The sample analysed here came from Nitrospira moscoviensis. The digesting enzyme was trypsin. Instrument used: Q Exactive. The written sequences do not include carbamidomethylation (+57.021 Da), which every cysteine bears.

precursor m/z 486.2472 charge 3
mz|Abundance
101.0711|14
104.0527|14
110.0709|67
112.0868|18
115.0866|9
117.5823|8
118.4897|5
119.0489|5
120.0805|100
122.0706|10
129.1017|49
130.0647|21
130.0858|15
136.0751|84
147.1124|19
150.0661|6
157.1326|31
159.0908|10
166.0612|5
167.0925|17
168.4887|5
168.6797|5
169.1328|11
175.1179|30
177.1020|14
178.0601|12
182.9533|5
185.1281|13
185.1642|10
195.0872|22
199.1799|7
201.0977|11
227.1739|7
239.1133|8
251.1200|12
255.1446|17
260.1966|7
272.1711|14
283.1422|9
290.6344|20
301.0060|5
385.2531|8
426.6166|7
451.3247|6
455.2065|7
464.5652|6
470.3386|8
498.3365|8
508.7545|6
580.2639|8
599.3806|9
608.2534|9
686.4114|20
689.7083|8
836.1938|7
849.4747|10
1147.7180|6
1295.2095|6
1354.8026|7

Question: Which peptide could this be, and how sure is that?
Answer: GHEFHYSTLIPR - 0.99

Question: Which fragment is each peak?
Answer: 120.08 imm F; 136.08 imm Y; 110.07 imm H; 175.12 y1; 195.09 b2; 686.41 y6; 112.09 imm R-17; 255.14 y2-17; 167.09 a2; 272.17 y2; 849.47 y7; 599.38 y5; 608.25 b5; 498.34 y4; 385.25 y3; 199.18 LI-28 internal; 227.17 LI internal